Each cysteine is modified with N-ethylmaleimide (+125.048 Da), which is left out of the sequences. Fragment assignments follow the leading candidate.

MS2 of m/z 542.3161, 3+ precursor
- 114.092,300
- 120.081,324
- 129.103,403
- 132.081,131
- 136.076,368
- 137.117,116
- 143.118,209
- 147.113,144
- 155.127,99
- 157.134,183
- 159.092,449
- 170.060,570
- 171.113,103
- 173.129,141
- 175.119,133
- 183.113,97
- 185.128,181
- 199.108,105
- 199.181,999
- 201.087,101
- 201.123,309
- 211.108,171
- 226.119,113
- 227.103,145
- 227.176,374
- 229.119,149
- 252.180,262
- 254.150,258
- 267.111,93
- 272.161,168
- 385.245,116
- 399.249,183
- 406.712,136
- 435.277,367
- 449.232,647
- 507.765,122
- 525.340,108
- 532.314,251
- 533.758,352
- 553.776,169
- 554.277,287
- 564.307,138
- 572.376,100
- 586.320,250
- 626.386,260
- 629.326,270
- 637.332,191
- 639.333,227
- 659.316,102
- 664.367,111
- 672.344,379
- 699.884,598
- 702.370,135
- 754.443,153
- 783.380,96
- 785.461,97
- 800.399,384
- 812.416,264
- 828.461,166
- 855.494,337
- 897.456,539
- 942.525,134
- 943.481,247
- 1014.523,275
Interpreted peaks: y(1)+ +K at 147.113; y(5)+ at 629.326; y(7)+ +AK at 828.461; y(8)+ +N(deam) at 943.481; y(9)+ +A at 1014.523; y(9)++ at 507.765; y(10)++ +L at 564.307; y(12)++ +SL at 664.367; y(13)++ +A at 699.884; b(2)+ +LI at 227.176; b(4)+ +AS at 385.245; y(1)-H2O+ at 129.103; a(2)+ at 199.181; int. IAS-H2O at 254.150; int. IAS at 272.161
Proposed peptide: LIASLLAN(deam)AKPQEQK - 98%
Monoisotopic mass: 1623.9196 Da
Cleavages seen: 9 of 14
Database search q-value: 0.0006
Protein's organism: Drosophila melanogaster
Precursor neutral mass: 1623.926 Da
Residues the ladder does not order: A9-K10, P11-Q14

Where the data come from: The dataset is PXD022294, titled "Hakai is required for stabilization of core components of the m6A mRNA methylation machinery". Organism(s): Drosophila melanogaster. Recorded for this sample: strain: S2R+; material: cells; silac mix: Hakai knockdown (heavy) vs lacZ control knockdown (light), forward. The protease here was trypsin. Which instrument and fragmentation? Q Exactive Plus and HCD.